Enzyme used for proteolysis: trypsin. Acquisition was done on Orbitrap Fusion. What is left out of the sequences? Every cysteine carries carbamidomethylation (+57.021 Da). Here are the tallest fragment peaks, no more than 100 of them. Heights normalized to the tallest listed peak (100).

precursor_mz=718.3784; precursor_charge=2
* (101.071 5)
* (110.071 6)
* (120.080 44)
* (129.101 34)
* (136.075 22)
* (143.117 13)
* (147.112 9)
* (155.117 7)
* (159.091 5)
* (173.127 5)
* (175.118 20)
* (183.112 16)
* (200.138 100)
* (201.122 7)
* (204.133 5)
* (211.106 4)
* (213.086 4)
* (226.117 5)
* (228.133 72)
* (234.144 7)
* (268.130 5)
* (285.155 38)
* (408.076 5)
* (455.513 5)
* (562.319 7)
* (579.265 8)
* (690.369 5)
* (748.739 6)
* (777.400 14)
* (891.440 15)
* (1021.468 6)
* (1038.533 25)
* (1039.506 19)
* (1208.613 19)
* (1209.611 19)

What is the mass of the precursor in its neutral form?
Take the m/z, subtract 1.00728, multiply what remains by 2, and you get 1434.742 Da.

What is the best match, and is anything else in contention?
NIGIFNSQGSALSK
Match probability: 99%

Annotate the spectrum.
101.071	imm Q
120.080	imm F
129.101	y1-H2O
147.112	y1
173.127	LS-CO internal
183.112	LS-H2O internal
200.138	a2
201.122	LS internal
211.106	b2-NH3
228.133	b2
234.144	y2
268.130	b3-NH3
285.155	b3
562.319	y6
690.369	y7
777.400	y8
891.440	y9
1038.533	y10
1208.613	y12
1209.611	y12+i

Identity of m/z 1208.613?
The signal at m/z 1208.613 corresponds to y12, namely the last 12 residues (GIFNSQGSALSK), charge 1+.